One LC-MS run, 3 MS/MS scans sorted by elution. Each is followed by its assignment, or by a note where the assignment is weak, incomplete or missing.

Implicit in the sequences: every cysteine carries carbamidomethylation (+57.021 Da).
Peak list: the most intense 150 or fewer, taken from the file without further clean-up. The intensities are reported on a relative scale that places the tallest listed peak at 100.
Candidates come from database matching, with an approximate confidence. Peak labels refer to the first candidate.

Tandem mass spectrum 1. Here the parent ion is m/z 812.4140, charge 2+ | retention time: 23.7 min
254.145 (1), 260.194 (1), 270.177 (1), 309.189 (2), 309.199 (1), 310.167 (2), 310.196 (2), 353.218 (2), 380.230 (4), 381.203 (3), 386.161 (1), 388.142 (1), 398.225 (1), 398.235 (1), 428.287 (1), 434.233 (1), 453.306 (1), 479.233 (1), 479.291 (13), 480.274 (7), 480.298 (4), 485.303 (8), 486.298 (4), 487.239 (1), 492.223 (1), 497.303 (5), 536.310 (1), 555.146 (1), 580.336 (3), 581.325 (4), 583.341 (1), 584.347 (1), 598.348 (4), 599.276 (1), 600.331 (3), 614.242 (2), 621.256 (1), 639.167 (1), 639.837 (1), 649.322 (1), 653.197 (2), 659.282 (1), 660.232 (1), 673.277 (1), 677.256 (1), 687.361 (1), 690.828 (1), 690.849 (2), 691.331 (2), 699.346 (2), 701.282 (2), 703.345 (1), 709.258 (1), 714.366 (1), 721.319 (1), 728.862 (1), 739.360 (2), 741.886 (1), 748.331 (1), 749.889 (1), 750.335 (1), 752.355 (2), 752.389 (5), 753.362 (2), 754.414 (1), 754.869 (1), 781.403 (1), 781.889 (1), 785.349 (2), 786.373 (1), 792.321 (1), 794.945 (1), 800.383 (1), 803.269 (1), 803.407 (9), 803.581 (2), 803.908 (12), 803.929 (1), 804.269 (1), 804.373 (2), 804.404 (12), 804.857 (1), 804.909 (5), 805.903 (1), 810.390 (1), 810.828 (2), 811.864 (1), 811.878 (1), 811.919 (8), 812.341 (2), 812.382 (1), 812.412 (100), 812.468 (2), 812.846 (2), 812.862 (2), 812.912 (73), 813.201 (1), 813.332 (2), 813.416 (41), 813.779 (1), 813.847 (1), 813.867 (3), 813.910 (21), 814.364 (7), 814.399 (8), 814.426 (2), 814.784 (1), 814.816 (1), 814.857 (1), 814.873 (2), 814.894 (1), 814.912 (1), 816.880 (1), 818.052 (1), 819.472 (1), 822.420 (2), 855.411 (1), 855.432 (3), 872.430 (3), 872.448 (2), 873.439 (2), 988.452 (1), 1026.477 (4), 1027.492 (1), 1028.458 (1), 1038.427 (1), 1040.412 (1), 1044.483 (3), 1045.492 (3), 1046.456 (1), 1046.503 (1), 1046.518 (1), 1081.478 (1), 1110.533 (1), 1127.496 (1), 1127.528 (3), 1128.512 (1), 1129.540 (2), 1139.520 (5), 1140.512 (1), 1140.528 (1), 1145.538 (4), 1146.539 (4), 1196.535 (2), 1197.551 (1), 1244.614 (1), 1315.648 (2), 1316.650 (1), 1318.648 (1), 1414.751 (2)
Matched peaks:
812.412,p^2+
479.291,b5-H2O
803.908,p-NH3^2+
803.407,p-H2O^2+
485.303,y5
480.274,b5-NH3
752.389,b8
1139.520,b12
497.303,b5
380.230,b4-H2O
480.298,b5-H2O isotope
598.348,b6
1026.477,y11
581.325,b6-NH3
381.203,b4-NH3
1127.528,y12
580.336,b6-H2O
600.331,y6
1196.535,b13
309.189,b3-H2O
872.448,y9
310.167,b3-NH3
388.142,int. GTND
270.177,int. VVA
260.194,y2
649.322,y14^2+
428.287,y4
398.235,b4
855.411,y9-NH3
1140.528,b12 isotope
714.366,y7
Sequences that fit:
1. QVVAVTGD[Dehydrated]GTNDGPALK 0.60
2. QVVAVTGDGT[Dehydrated]NDGPALK 0.25
The doubt is over which residue is modified.
Measured neutral mass: 1622.813 Da

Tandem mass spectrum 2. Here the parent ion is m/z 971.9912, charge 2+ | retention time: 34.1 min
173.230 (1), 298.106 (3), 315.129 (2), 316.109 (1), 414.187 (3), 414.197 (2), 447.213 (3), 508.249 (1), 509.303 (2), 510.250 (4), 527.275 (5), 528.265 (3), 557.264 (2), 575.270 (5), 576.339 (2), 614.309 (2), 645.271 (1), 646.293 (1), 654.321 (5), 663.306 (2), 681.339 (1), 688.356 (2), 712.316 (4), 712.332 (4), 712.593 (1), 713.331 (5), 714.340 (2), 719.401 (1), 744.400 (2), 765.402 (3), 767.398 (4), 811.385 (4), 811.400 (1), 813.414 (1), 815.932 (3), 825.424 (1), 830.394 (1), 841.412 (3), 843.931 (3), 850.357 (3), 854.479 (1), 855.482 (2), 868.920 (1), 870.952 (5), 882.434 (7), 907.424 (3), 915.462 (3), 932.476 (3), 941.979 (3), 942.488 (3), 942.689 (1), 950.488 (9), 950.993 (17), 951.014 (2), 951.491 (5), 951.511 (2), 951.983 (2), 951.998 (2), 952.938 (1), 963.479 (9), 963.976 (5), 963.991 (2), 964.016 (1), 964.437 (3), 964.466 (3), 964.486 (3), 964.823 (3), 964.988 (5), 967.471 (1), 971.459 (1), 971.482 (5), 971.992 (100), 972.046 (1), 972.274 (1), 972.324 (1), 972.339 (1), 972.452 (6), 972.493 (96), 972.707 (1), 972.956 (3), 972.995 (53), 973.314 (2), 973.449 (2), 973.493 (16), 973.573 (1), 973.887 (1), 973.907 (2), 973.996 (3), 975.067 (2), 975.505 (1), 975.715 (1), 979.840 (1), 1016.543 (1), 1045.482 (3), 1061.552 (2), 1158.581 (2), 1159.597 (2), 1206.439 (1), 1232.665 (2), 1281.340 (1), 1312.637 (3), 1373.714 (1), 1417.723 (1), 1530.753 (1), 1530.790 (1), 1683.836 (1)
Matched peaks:
971.992,p^2+
963.479,p-NH3^2+
882.434,y8
963.976,p-NH3^2+ isotope
527.275,b5
575.270,y5
870.952,y15-NH3^2+
767.398,b7-H2O
510.250,b5-NH3
712.332,y6
447.213,y4
765.402,y13^2+
1045.482,y9
1312.637,y11-NH3
298.106,b3-NH3
1158.581,y10
315.129,b3
1061.552,b9
414.197,b4
614.309,b6
557.264,y5-H2O
813.414,b14^2+
811.400,y7
Sequences that fit:
1. ANEVISK[Carbamyl]LYAVHQEGNK 0.90
Theoretical neutral mass: 1941.9908 Da; Share of listed intensity explained: 34%; Cleavages seen: 12 of 16; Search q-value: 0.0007; Measured neutral mass: 1941.968 Da

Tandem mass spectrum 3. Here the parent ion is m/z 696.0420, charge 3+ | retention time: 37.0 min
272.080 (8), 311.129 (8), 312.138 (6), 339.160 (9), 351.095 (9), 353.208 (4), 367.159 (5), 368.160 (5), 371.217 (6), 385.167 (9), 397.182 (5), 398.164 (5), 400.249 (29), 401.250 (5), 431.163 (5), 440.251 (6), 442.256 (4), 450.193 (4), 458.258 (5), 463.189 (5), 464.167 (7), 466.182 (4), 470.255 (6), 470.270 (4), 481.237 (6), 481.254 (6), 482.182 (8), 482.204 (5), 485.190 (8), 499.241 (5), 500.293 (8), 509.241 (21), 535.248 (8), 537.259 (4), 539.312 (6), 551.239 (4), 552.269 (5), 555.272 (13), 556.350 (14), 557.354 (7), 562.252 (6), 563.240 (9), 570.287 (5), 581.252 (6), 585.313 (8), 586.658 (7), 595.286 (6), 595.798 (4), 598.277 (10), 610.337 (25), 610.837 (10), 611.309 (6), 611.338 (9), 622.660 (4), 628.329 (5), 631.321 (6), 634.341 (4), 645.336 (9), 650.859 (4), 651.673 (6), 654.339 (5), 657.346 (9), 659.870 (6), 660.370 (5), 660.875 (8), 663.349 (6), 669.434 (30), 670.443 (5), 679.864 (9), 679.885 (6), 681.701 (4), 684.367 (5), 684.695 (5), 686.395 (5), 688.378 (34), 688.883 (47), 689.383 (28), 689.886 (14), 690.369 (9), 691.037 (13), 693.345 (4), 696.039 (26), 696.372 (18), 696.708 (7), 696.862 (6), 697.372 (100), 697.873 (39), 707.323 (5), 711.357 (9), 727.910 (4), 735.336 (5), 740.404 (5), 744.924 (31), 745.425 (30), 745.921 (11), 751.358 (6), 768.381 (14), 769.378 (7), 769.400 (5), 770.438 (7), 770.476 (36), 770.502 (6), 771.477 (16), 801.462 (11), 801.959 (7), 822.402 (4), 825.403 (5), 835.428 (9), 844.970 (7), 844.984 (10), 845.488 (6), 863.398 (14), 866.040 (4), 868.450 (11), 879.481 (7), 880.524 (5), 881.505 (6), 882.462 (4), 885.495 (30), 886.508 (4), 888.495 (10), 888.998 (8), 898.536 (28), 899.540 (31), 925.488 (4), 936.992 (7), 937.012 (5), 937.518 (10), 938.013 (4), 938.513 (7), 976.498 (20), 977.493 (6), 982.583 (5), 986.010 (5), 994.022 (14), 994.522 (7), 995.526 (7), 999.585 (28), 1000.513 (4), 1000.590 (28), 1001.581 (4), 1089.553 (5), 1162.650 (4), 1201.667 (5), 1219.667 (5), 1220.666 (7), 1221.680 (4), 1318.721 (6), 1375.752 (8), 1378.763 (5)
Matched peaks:
688.883,y13^2+ isotope
770.476,y7
688.378,y13^2+
744.924,y14^2+
899.540,y8 isotope
669.434,y6
745.425,y14^2+ isotope
400.249,y4
898.536,y8
1000.590,y9 isotope
999.585,y9
689.383,y13^2+ 2nd isotope
696.039,p^3+
610.337,y11^2+
696.372,p^3+ isotope
771.477,y7 isotope
994.022,y19^2+
689.886,y13^2+ 3rd isotope
768.381,b8
556.350,y5
801.462,y15^2+
745.921,y14^2+ 2nd isotope
598.277,b6
844.984,y16^2+
610.837,y11^2+ isotope
888.495,y17^2+
937.518,y18^2+ isotope
711.357,b7
611.338,y11^2+ 2nd isotope
385.167,int. N[Ammonia-loss]SSL
835.428,b16-NH3^2+
679.864,y13-NH3^2+
690.369,p-NH3^3+
500.293,y9^2+
660.875,y12^2+ 2nd isotope
311.129,b3
1375.752,y13
485.190,b5
888.998,y17^2+ isotope
696.708,p^3+ 2nd isotope
769.378,b8 isotope
879.481,y17-H2O^2+
938.513,y18^2+ 3rd isotope
994.522,y19^2+ isotope
557.354,y5 isotope
801.959,y15^2+ isotope
1220.666,y11 isotope
845.488,y16^2+ isotope
1318.721,y12
581.252,b6-NH3
881.505,y8-NH3
659.870,y12^2+
751.358,b8-NH3
1219.667,y11
401.250,y4 isotope
880.524,y8-H2O
670.443,y6 isotope
660.370,y12^2+ isotope
398.164,b4
1201.667,y11-H2O
937.012,y18^2+
1162.650,y10
650.859,y12-H2O^2+
938.013,y18^2+ 2nd isotope
693.345,b7-H2O
450.193,int. GYTQ
Sequences that fit:
1. VNN[Ammonia-loss]SSLIGVGYTQTLRPGVK 0.60
2. VN[Ammonia-loss]NSSLIGVGYTQTLRPGVK 0.15
The doubt is over which residue is modified.
Measured neutral mass: 2085.104 Da

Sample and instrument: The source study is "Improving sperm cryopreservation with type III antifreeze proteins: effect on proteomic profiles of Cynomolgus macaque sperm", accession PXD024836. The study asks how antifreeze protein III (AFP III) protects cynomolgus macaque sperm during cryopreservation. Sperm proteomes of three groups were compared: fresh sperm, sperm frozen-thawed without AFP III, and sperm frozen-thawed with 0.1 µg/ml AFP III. Conditions of this sample: organism: Macaca fascicularis; material: sperm. The digest was prepared with trypsin. The instrument in this experiment was timsTOF Pro.